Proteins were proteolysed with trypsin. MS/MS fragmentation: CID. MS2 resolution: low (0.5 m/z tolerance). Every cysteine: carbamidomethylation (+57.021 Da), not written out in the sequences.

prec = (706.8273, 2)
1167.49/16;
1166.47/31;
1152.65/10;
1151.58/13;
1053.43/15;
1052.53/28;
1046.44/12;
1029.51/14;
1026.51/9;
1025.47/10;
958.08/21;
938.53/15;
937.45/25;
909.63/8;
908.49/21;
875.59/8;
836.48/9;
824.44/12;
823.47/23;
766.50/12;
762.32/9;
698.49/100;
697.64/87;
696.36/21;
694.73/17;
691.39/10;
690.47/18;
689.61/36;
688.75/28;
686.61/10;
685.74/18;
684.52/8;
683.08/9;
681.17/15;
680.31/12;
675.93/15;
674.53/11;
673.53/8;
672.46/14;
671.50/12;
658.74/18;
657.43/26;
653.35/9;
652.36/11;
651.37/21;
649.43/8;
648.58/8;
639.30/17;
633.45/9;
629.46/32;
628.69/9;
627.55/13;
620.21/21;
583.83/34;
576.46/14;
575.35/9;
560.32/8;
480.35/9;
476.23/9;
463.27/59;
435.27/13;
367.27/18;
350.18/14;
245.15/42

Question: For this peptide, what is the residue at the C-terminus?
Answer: It is lysine (K).

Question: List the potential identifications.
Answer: VFNDNGDGNIGYK
Chance of being right: 99%
Lower-ranked matches: nothing close

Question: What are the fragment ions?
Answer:
697.64	prec-H2O 2+
463.27	y4-NH3
583.83	y11 2+
1166.47	y11
1052.53	y10
657.43	y12 2+
937.45	y9
823.47	y8
651.37	y6
367.27	y3
1167.49	y11 13C
938.53	y9 13C
1053.43	y10 13C
350.18	y3-NH3
1029.51	b10-NH3
1046.44	b10
766.50	y7
824.44	y8 13C
652.36	y6 13C
762.32	b7
480.35	y4
476.23	b4
648.58	y12-H2O 2+

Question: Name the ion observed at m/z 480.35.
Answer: You are looking at y4 at m/z 480.35, which corresponds to the last 4 residues (IGYK), charge 1+.